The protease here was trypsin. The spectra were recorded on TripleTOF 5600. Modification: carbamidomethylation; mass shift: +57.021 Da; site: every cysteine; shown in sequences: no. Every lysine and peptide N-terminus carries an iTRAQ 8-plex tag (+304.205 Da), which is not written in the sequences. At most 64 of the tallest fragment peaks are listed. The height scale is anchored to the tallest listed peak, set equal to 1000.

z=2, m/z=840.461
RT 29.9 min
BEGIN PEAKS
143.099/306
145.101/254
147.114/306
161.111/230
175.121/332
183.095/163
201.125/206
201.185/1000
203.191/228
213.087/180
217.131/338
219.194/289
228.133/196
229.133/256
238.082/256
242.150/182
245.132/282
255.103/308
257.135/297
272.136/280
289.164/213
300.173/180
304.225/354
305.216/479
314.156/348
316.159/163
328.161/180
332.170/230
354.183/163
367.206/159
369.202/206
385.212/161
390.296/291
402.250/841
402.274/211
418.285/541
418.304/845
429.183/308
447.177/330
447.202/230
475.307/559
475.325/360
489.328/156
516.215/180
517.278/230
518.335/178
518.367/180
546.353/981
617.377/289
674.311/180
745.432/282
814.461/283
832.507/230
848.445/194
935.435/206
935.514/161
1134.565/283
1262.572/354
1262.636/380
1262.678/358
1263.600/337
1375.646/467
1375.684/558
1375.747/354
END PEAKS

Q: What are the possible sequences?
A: LGAAQSPFSDLNR
Assignment confidence: firm, 99%

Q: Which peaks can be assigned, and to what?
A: 546.353 = b3 | 418.304 = b1 | 402.250 = y3 | 305.216 = cleaved tag | 1262.636 = y12 | 475.325 = b2 | 175.121 = y1 | 1134.565 = y10 | 272.136 = y2-NH3 | 517.278 = y4 | 832.507 = b6 | 289.164 = y2 | 848.445 = y7 | 518.367 = a3

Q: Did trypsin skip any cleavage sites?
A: No missed cleavages.

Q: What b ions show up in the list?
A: b1, b2, b3 and b6.

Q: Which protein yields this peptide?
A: Similar to RIKEN cDNA 2010107G23 (Predicted), isoform CRA_a (Fam241b, F7EPJ6), residues 56 to 68.

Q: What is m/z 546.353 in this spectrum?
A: The m/z 546.353 peak is b3, meaning the first 3 residues (LGA), charge 1+.